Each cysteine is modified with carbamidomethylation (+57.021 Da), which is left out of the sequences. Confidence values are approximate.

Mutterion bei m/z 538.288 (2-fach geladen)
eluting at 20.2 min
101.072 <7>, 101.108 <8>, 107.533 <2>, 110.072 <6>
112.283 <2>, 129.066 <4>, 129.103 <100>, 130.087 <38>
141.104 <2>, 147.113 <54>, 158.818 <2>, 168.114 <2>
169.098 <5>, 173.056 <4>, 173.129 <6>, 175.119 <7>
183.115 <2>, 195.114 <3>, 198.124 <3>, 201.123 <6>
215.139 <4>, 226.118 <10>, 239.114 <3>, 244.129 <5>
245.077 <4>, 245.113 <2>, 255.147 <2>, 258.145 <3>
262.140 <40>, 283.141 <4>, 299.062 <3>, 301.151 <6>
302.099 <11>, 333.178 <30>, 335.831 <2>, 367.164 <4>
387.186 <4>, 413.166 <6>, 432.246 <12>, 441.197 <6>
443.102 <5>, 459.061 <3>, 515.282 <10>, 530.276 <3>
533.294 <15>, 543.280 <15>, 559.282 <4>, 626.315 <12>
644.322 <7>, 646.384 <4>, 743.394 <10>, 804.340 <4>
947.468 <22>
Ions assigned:
| m/z | ion |
|---|---|
| 147.113 | y1 +K |
| 262.140 | y2 +D |
| 333.178 | y3 +A |
| 432.246 | y4 +V |
| 533.294 | y5 +T |
| 646.384 | y6 +I |
| 947.468 | y9 +GDE |
| 301.151 | b3 +KGD |
| 543.280 | b5 +EI |
| 644.322 | b6 +T |
| 743.394 | b7 +V |
| 129.103 | y1-H2O |
| 130.087 | y1-NH3 |
| 244.129 | y2-H2O |
| 245.113 | y2-NH3 |
| 515.282 | y5-H2O |
| 258.145 | y5-H2O++ |
| 168.114 | b2-H2O |
| 169.098 | b2-NH3 |
| 283.141 | b3-H2O |
| 413.166 | b4-NH3 |
| 626.315 | b6-H2O |
| 101.108 | a1 |
| 173.056 | int GD |
| 173.129 | int TV-CO |
| 183.115 | int TV-H2O |
| 201.123 | int TV |
| 215.139 | int IT |
| 245.077 | int DE |
| 302.099 | int GDE |
| 387.186 | int TVAD |
Top hit: KGDEITVADK (high)
Theoretical neutral mass: 1074.5557 Da | Backbone bonds with an ion: 8 of 9 | Neutral mass: 1074.561 Da | Order taken from the database: G2-D3

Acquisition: Sample conditions: organism: Treponema sp. T19; material: cell pellet. Proteolysis: trypsin. The instrument used was Q Exactive.